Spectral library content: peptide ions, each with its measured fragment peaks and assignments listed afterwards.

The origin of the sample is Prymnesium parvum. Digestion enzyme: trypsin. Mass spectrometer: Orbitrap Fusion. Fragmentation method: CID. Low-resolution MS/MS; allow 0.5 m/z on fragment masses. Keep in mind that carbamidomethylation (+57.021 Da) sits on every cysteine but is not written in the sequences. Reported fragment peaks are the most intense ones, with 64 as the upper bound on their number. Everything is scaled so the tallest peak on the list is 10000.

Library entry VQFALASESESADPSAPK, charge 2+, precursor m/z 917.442
315.20=1541 y_3
426.23=1113
434.36=1157
499.32=7451 y_5
500.29=1183 y_5 13C
514.28=1655
545.03=1140
562.17=1365
583.01=1130
614.32=4365 y_6
630.57=1172
685.45=2507 y_7
693.99=1120
695.47=2115
772.42=3794 y_8
810.09=1246
828.41=1359 b_8-H2O
831.27=1167
834.50=3538
834.98=10000
835.46=1467
839.39=1309
846.63=1237
847.39=2321
852.55=1315
853.72=1143
858.37=1241
860.13=1193
865.37=1155
876.77=1434
887.02=1595
889.50=1898
899.40=6714
900.22=2229
900.54=2605
901.42=3342 y_9
908.49=5796 parent-H2O²⁺
909.01=5161
928.50=1519
930.35=2352
931.39=1703
988.27=1510
988.59=1614 y_10
989.33=2272
1045.60=1130 b_10-NH3
1049.86=1364
1117.28=1403
1126.52=1133
1127.54=3403
1128.45=1324
1145.92=1321
1202.66=1554 b_12-H2O
1204.65=5518 y_12
1205.65=1650 y_12 13C
1220.50=1675 b_12
1275.54=1570 y_13
1276.66=1236 y_13 13C
1335.70=5171 b_13
1336.21=1385
1336.71=2986
1409.72=1060
1572.65=1185 b_16-H2O
1573.53=1058 b_16-H2O 13C
1591.78=1401
Probability: 99%

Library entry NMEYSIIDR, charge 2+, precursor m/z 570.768
170.12=961
175.10=358 y_1
185.24=706
213.20=819
218.13=1683 a_2
229.06=1058 b_2-NH3
246.15=4333 b_2
272.19=345 y_2-H2O
279.13=558
290.20=1023 y_2
314.23=283
357.15=286 b_3-H2O
369.26=3618
375.16=3748 b_3
380.20=470
403.30=2030 y_3
422.23=331
428.22=469
431.24=274
446.72=236
455.73=577
456.27=233
464.73=2465
506.77=1178
513.79=976 y_8²⁺
516.35=1198 y_4
538.19=1975 b_4
551.20=233
552.19=666
552.78=674
553.32=1019
553.87=298
555.32=794
557.26=210
558.42=320
561.02=371
561.33=4331
561.91=7578 parent-H2O²⁺
586.35=214 y_5-NH3
603.42=4065 y_5
608.17=211 b_5-NH3
625.29=501 b_5
669.32=296
703.27=243
713.38=540
720.35=661 b_6-H2O
738.28=524 b_6
754.37=691
755.35=803
759.44=257
760.52=903
766.49=7559 y_6
770.43=237
772.44=1455
827.41=837
851.45=363 b_7
861.49=707
877.53=414 y_7-H2O
893.42=212
894.41=221
895.50=10000 y_7
910.42=323
928.46=3918
1036.53=570
Probability: 99%

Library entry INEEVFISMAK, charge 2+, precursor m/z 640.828
218.24=812 y_2
228.20=2111 b_2
244.14=654
322.17=1992
349.17=1633 y_3
357.06=735
373.17=825
377.18=1691
390.13=681
436.24=8599 y_4
437.23=671 y_4 13C
442.26=1035
455.13=720
469.08=903
469.39=1287
472.19=1538
476.20=1846
477.17=667
486.34=2651 b_4
549.35=2303 y_5
550.27=840 y_5 13C
568.40=1298 b_5-NH3
569.20=796
584.32=1028 y_10²⁺
584.77=968
585.40=4785 b_5
586.26=1127 b_5 13C
617.65=1479
618.19=1666
623.36=1116
623.71=774
626.23=1506
631.84=2627
632.30=5576 parent-H2O²⁺
632.74=709
634.48=986
634.88=1193
654.86=745
696.44=10000 y_6
697.42=3013 y_6 13C
715.27=1305
732.42=1820 b_6
748.95=650
775.00=790
791.28=1479
791.89=856
795.46=5117 y_7
796.36=1230 y_7 13C
796.77=671
800.48=765
801.28=652
810.55=723
828.44=1082 b_7-NH3
839.48=1112
845.40=2725 b_7
846.51=1537 b_7 13C
891.46=668
924.46=3342 y_8
925.57=1787 y_8 13C
932.55=1066 b_8
1053.59=7188 y_9
1054.50=2668 y_9 13C
1134.51=1552 b_10
1167.75=897 y_10
Probability: 99%

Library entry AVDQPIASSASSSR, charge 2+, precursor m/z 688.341
244.10=1376 y_2-H2O
271.18=215
286.16=601 b_3
287.19=190
303.14=359
304.22=284
325.14=212
345.14=330
349.10=540 y_3
365.26=217
396.22=341 b_4-H2O
414.20=2380 b_4
415.10=489 b_4 13C
425.15=247
436.15=1030 y_4
441.54=201
442.22=301
478.37=190
507.28=1022 y_5
511.24=260 b_5
517.93=240
521.33=204
525.33=449
536.76=229
545.74=448
549.21=362
549.65=189
589.14=262
594.34=1431 y_6
596.35=303 a_6
597.29=309
603.30=773 y_12²⁺
603.70=325
604.15=305
624.42=1517 b_6
625.33=257 b_6 13C
661.82=232
670.31=1196
670.68=255
671.22=663
677.49=401
679.41=1169 parent-H2O²⁺
679.93=914
681.35=3320 y_7
682.18=553 y_7 13C
695.43=420 b_7
752.37=3169 y_8
753.40=547 y_8 13C
762.35=350
763.34=401
782.49=366 b_8
865.16=261
865.47=368 y_9
935.33=249
935.64=232
936.55=291
940.46=200 b_10
962.54=10000 y_10
963.53=3291 y_10 13C
1009.71=221
1027.72=235
1028.12=280
1090.48=197
1205.68=468 y_12
Probability: 99%

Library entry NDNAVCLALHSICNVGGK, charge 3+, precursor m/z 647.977
205.19=1088
230.10=1891 b_2
276.12=1614
315.09=1383
344.07=1108 b_3
404.16=1394
415.14=3125 b_4
486.25=1281
497.13=2275 b_5-NH3
514.27=1437 b_5
532.66=1241
533.18=1235
542.73=1174
543.26=2111 y_10²⁺
555.97=2798
562.21=1338
578.04=1418
578.43=1004 y_11²⁺
581.17=1467
585.39=1046
589.31=1626 b_11-H2O²⁺
600.38=8945
601.38=9121
602.45=1217
609.80=1652
612.09=1285
613.80=1838
614.28=2390
614.88=1395
634.34=2683 y_6
634.87=1144 y_12²⁺
635.96=1451
636.51=1471
638.24=1338
638.78=6978
639.46=1138
641.07=1698
670.84=1033
671.23=1122
688.34=1436
699.80=1407
710.43=1056
713.27=1586
713.64=1965
714.35=3855
714.91=7588 y_13²⁺
715.52=1420
764.38=10000 y_14²⁺
799.88=5093 y_15²⁺
800.49=1049
833.46=5044
833.94=2192
834.44=1069
856.92=9517 y_16²⁺
857.45=1044
866.15=1238
876.43=1083
878.73=1177
914.01=1510
914.55=3040 y_17²⁺
919.52=3914
954.65=1245
971.56=1016 y_9 or b_9
1227.72=1078
Probability: 99%